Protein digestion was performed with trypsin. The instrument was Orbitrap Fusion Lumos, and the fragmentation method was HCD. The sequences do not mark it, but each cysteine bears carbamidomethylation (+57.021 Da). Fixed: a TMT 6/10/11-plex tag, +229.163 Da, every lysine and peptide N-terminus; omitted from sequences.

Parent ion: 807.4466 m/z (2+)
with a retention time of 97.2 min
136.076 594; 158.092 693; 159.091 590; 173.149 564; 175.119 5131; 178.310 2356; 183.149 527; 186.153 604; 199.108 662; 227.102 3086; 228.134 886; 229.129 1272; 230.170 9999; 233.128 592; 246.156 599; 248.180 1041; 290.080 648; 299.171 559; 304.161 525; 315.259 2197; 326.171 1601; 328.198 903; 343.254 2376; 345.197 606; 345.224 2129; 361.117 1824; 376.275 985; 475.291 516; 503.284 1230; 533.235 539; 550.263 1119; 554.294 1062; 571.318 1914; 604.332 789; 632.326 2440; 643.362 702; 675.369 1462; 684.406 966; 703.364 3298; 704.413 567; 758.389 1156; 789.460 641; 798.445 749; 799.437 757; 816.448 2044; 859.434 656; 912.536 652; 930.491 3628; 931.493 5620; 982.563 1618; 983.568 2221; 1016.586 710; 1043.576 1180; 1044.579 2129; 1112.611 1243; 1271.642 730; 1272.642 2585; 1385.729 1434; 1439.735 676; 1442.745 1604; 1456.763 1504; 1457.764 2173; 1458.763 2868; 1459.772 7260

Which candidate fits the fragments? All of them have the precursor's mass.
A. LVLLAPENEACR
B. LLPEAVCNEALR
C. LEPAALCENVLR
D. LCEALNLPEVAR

D, peptide LCEALNLPEVAR. Matched fragment ions of the b and y series: 3 for A, 3 for B, 3 for C and 15 for D.

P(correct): 99%
Peak labels: {"158.092": "y1-NH3", "175.119": "y1", "229.129": "y2-NH3", "230.170": "intact tag", "246.156": "y2", "299.171": "int(ALN)", "315.259": "a1", "326.171": "int(PEV)", "328.198": "y3-NH3", "343.254": "b1", "345.224": "y3", "361.117": "int(CEA)", "475.291": "a2", "503.284": "b2", "554.294": "y5-NH3", "571.318": "y5", "604.332": "a3", "632.326": "b3", "675.369": "a4", "684.406": "y6", "703.364": "b4", "798.445": "y7", "816.448": "b5", "930.491": "b6", "982.563": "y9", "1043.576": "b7", "1271.642": "y11"}